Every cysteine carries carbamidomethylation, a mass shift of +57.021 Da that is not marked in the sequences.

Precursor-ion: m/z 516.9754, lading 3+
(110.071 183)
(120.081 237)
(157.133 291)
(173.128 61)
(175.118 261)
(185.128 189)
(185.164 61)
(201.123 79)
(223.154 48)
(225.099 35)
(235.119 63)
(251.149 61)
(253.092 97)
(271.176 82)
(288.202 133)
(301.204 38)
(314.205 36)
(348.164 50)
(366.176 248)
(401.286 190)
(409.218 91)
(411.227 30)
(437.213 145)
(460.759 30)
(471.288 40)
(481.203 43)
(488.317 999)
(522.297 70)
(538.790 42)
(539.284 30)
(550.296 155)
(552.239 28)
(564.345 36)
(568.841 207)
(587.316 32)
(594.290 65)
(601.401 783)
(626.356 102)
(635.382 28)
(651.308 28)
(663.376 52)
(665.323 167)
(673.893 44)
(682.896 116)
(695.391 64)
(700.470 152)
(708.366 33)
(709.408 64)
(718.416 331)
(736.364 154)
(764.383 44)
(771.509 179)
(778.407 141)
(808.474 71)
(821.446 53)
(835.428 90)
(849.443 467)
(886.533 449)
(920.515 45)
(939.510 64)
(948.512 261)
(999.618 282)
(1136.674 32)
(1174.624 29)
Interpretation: IALDHLDAVISLIR [0.99]
Calculated monoisotopic mass: 1547.9035 Da; Mass error: +0.5 ppm; Bond coverage: 13 of 13; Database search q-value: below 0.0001; From protein: DNA gyrase subunit A (gyrA, A0ABM5M3A3); Protein's organism: Bacillus atrophaeus
Explained peaks: immonium H 110.071 | a2 157.133 | int IS-CO 173.128 | y1 175.118 | b2 185.128 | int IS 201.123 | int HL-CO 223.154 | int DH-CO 225.099 | int HL 251.149 | int DH 253.092 | y2-NH3 271.176 | y2 288.202 | y5++ 301.204 | int ISL 314.205 | int LDH 366.176 | y3 401.286 | int ALDH 437.213 | y4-NH3 471.288 | int DHLD 481.203 | y4 488.317 | b10-H2O++ 522.297 | b5 550.296 | y10++ 568.841 | y5 601.401 | y11++ 626.356 | a6 635.382 | b6 663.376 | y12-H2O++ 673.893 | y12++ 682.896 | y6 700.470 | y13-H2O++ 709.408 | y13++ 718.416 | y7 771.509 | b7 778.407 | a8 821.446 | b8 849.443 | y8 886.533 | a9 920.515 | b9 948.512 | y9 999.618 | y10 1136.674

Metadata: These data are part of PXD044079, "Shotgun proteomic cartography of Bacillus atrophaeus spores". The analysed material came from Bacillus atrophaeus ATCC 9372. Conditions of this sample: strain: ATCC 9372; material: spores; extract: SDS-PAGE single band, trypsin digest. Digestion was done with trypsin. Acquired on Q Exactive HF.